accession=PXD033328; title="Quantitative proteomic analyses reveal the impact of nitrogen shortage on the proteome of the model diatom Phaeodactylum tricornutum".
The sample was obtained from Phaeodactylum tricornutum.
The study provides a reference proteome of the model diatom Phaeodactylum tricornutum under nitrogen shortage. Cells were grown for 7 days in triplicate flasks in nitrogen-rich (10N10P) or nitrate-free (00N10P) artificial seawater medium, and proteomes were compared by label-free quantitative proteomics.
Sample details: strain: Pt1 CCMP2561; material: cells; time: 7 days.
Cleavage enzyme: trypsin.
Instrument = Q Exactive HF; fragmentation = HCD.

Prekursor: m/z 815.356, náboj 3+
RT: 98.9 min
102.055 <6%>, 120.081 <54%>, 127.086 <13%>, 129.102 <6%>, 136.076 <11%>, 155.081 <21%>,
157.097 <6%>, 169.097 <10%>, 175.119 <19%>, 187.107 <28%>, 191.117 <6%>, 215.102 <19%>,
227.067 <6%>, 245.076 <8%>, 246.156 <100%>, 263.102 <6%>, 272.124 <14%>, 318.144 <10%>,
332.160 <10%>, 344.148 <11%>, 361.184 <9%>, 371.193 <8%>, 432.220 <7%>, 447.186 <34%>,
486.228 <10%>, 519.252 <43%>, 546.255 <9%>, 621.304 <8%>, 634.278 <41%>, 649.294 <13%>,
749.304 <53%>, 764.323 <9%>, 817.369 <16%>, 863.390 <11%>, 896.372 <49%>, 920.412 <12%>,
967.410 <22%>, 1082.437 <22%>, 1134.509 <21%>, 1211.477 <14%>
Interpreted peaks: 175.119 [y1 +R], 246.156 [y2 +A], 361.184 [y3 +D], 432.220 [y4 +A], 519.252 [y5 +S], 634.278 [y6 +D], 749.304 [y7 +D], 896.372 [y8 +F], 967.410 [y9 +A], 1082.437 [y10 +D], 1211.477 [y11 +E], 155.081 [b2 +GP], 318.144 [b3 +Y], 486.228 [b5 +PA], 649.294 [b6 +Y], 764.323 [b7 +D], 863.390 [b8 +V], 920.412 [b9 +G], 1134.509 [b11 +VD], 127.086 [a2], 621.304 [a6], 129.102 [int. VG-CO], 157.097 [int. VG], 169.097 [int. PA], 187.107 [int. DV-CO], 215.102 [int. DV], 227.067 [int. ED-H2O], 245.076 [int. ED], 263.102 [int. FD], 272.124 [int. DVG], 332.160 [int. YPA], 371.193 [int. DVGV], 447.186 [int. PAYD], 546.255 [int. PAYDV], 102.055 [imm. E], 120.081 [imm. F], 136.076 [imm. Y]
Shortlist:
1) GPYPAYDVGVDVEDAFDDSADAR (almost certain)
Modifications: none | Elemental formula: C106H150N26O41 | Theoretical neutral mass: 2443.0452 Da | Intensity explained: 96% | Neutral mass: 2443.046 Da | Residues whose order the peaks leave open: G1-P2, P4-A5, V10-D11